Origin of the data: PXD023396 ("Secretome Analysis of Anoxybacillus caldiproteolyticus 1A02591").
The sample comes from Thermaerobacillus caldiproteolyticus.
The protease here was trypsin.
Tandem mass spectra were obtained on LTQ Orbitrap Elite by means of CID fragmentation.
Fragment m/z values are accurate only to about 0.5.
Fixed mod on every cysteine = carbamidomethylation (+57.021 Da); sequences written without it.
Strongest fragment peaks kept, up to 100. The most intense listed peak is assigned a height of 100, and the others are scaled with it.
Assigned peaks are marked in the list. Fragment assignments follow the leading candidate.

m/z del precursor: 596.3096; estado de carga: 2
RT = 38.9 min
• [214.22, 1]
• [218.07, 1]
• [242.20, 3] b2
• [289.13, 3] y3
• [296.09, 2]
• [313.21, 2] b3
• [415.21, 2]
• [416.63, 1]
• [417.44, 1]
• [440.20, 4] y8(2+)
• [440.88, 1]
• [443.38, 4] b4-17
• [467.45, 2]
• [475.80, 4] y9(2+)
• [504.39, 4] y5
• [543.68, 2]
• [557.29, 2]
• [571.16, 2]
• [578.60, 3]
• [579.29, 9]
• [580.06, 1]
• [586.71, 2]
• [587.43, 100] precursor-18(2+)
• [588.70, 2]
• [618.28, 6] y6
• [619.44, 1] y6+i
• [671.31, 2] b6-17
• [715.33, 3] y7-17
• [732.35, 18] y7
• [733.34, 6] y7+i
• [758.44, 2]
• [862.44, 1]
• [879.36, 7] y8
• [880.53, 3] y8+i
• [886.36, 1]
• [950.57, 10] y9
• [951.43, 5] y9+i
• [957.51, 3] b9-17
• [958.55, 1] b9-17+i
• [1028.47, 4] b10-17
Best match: QLAFNNSQAAK (prob. 0.99)
Modifications: none
Elemental formula: C51H82N16O17
Explained intensity: 83%
Bond coverage: 6 of 10
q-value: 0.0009
Neutral mass: 1190.605 Da